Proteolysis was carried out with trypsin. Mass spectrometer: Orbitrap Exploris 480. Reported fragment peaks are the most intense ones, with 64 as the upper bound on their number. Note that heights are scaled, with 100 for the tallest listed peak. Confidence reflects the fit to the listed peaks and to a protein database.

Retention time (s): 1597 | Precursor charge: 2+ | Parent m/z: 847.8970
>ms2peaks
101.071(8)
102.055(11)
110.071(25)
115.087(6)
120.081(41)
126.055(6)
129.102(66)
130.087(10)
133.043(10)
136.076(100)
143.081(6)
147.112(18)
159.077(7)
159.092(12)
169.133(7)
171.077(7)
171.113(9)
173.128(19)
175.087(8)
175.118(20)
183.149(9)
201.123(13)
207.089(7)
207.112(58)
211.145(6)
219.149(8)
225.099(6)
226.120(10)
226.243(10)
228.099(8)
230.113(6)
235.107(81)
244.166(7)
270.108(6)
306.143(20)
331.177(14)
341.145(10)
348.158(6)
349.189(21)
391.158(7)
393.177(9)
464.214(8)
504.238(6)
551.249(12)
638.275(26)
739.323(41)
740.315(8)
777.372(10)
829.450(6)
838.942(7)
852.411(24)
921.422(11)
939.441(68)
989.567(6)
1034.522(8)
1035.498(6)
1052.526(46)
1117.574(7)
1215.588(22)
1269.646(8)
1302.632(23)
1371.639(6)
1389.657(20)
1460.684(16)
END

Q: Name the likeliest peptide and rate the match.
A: YAASSYLSLTSSDW[Oxidation]K (highly likely)

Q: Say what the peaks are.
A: [(115.087, "internal-AA-CO"), (129.102, "y_1-H2O"), (130.087, "y_1-NH3"), (136.076, "Imm-Y"), (143.081, "internal-AA"), (147.112, "y_1"), (159.077, "internal-AS"), (159.092, "Imm-W"), (173.128, "internal-LS-CO"), (201.123, "internal-LS"), (207.112, "a_2"), (230.113, "internal-AAS"), (235.107, "b_2"), (306.143, "b_3"), (331.177, "y_2-H2O"), (349.189, "y_2"), (393.177, "b_4"), (464.214, "y_3"), (551.249, "y_4"), (638.275, "y_5"), (739.323, "y_6"), (852.411, "y_7"), (921.422, "y_8-H2O"), (939.441, "y_8"), (1034.522, "y_9-H2O"), (1035.498, "y_9-NH3"), (1052.526, "y_9"), (1215.588, "y_10"), (1302.632, "y_11"), (1371.639, "y_12-H2O"), (1389.657, "y_12"), (1460.684, "y_13")]